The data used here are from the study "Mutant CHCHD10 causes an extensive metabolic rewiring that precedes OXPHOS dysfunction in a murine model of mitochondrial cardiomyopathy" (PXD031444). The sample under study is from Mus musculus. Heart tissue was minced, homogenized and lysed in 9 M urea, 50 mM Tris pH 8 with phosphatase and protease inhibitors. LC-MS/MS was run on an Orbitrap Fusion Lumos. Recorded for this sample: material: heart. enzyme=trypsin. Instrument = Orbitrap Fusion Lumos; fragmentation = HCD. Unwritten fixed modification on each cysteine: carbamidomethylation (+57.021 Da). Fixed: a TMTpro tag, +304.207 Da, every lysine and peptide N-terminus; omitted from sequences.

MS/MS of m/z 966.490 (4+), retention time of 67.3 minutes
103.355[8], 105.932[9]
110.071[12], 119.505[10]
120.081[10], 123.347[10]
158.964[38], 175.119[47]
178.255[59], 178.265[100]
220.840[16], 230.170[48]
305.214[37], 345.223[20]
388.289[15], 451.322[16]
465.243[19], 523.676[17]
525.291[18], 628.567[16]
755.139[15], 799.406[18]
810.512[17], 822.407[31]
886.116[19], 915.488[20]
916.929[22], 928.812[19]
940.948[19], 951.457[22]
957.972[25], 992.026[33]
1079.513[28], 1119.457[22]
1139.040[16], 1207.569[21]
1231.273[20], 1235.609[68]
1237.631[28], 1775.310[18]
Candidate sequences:
1) CFCMTDDKVDKTLEQQENFSEVAR, 0.90
Theoretical neutral mass: 3861.9157 Da
Cleavages seen: 9 of 23
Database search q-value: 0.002
From protein: Ankyrin-2 (Ank2, Q8C8R3)
Taxon: Mus musculus
Measured neutral mass: 3861.931 Da
Residues whose order the peaks leave open: F2-D6, D7-D10, K11-E14, N18-E21, V22-A23
Ions assigned: 120.081 is immonium F; 175.119 is y1+; 305.214 is tag ion; 345.223 is y3+; 465.243 is b1+; 822.407 is y7+; 886.116 is b14+++; 915.488 is y18+++; 928.812 is b15+++; 940.948 is b10++; 951.457 is y8+; 992.026 is y14++; 1079.513 is y9+; 1119.457 is b6+; 1207.569 is y10+